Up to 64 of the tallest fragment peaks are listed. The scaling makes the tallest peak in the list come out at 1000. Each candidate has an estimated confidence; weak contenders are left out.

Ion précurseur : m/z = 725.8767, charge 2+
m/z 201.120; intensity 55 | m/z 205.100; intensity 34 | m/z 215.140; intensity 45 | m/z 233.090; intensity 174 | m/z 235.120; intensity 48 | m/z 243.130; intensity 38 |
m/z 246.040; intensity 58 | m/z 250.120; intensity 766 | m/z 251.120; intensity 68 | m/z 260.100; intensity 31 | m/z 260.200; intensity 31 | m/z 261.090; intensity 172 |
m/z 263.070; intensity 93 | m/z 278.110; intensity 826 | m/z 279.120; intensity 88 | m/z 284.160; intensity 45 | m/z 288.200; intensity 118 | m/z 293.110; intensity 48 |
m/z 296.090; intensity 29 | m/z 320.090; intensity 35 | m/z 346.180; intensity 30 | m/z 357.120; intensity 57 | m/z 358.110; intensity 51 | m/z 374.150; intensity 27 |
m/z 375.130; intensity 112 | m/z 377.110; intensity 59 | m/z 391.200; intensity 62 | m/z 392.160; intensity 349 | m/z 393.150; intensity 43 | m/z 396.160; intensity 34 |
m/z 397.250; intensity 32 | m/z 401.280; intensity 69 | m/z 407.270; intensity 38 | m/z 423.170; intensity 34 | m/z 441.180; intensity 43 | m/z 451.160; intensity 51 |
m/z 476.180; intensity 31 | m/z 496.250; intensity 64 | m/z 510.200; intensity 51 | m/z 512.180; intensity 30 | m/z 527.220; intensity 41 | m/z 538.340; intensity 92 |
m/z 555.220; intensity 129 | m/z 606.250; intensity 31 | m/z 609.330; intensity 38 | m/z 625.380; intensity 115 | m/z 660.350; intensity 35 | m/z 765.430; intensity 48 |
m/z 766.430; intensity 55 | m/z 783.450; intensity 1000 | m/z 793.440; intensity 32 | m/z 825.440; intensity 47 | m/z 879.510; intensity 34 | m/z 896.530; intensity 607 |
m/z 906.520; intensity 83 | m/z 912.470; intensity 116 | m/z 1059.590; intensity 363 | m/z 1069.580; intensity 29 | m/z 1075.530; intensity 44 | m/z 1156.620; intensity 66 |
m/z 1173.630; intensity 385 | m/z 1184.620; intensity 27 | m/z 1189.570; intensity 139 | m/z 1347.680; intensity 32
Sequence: NYNYLGTSHLLR
Probability: 99%
Not ruled out: none
Formula: C65H99N19O19
Protein: Cytochrome b-c1 complex subunit 2, mitochondrial (Uqcrc2, P32551)
Precursor neutral mass: 1449.739 Da
Order taken from the database: N1-Y2, G6-T7, L11-R12
Labelled peaks:
- a2, 250.120
- b2-H2O, 260.100
- b2-NH3, 261.090
- b2, 278.110
- y2, 288.200
- b3-H2O, 374.150
- b3-NH3, 375.130
- b3, 392.160
- y3, 401.280
- a4, 527.220
- y4, 538.340
- b4, 555.220
- y5, 625.380
- y11-NH3(2+), 660.350
- y7-H2O, 765.430
- y7-NH3, 766.430
- y7, 783.450
- y8-NH3, 879.510
- y8, 896.530
- y9, 1059.590
- y10-NH3, 1156.620
- y10, 1173.630

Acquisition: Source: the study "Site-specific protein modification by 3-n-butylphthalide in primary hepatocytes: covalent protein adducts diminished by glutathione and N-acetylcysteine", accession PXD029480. Derived from Rattus norvegicus. Proteins were cut into peptides with trypsin. Data acquired on Q Exactive HF-X.